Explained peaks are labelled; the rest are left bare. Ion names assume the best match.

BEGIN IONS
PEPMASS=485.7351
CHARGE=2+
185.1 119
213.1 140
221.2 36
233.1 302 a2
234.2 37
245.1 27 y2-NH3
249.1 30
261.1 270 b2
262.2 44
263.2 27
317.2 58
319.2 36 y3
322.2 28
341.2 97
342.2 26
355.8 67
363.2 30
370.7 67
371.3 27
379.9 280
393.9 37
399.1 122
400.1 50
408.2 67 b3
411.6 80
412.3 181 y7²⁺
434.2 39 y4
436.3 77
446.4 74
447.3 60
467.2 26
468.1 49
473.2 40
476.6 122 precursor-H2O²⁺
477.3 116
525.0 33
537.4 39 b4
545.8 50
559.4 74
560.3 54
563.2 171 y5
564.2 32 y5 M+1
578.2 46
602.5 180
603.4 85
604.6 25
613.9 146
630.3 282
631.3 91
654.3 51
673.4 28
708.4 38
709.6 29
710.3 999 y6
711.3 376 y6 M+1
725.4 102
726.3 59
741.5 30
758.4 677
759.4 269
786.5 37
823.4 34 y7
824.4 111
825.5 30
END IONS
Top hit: FLFEDGSR (confident)
Error: +0.1 ppm; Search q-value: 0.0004; Order taken from the database: G6-R8

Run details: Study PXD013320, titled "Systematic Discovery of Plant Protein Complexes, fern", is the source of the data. Species: Ceratopteris richardii. Sample details: run type: fraction series; material: frond extract; extract: native extract, size exclusion chromatography. Proteolytic enzyme: trypsin. The experiment used Orbitrap Fusion as its mass spectrometer. Fragment m/z values are accurate only to about 0.5.